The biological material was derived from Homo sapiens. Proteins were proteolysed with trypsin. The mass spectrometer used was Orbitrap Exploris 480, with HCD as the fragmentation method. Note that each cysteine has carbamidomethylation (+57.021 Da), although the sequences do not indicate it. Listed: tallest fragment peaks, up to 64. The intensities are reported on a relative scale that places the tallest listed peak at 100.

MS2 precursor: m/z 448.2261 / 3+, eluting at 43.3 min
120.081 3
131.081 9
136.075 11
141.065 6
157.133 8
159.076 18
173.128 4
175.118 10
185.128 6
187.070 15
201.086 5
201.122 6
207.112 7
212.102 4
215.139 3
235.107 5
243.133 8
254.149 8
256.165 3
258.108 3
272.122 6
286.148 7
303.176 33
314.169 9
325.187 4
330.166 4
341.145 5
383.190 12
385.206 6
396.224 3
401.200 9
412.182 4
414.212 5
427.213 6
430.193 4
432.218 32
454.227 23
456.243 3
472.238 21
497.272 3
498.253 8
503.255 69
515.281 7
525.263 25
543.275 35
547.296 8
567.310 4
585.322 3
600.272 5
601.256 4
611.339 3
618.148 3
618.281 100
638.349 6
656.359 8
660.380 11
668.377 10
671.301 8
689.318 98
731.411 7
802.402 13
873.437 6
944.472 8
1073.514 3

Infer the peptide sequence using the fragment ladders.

Neutral precursor mass: 1341.656 Da, from m/z 448.2261 at charge 3+.

y ladder (C-terminus first), start = water + proton (19.018):
y1 175.118: +156.100 = R
y2 303.176: +128.058 = Q
y3 432.218: +129.042 = E
y4 503.255: +71.037 = A
y5 618.281: +115.026 = D
y6 689.318: +71.037 = A
y7 802.402: +113.084 = L/I
y8 873.437: +71.035 = A
Between the last y ion and the whole peptide (MH+): 469.23 = an open gap

Together the steps give [469.23 Da]ALADAEQR, with each open stretch written as its mass. Mass does not tell L from I, so L stands for either.

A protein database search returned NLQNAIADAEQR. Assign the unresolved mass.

NLQN weighs 469.228, for the gap of 469.23.
The peptide's calculated mass is 1341.664 Da.

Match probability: 99%
Peak assignments: 618.28 (y5) | 689.32 (y6) | 503.26 (y4) | 303.18 (y2) | 432.22 (y3) | 159.08 (int. AD-CO) | 187.07 (int. AD) | 802.40 (y7) | 175.12 (y1) | 671.30 (y6-H2O) | 157.13 (int. AI-CO) | 286.15 (y2-NH3) | 873.44 (y8) | 185.13 (int. AI) | 201.09 (int. AE) | 414.21 (y3-H2O) | 600.27 (y5-H2O) | 601.26 (y5-NH3) | 258.11 (int. EQ) | 256.17 (int. AIA)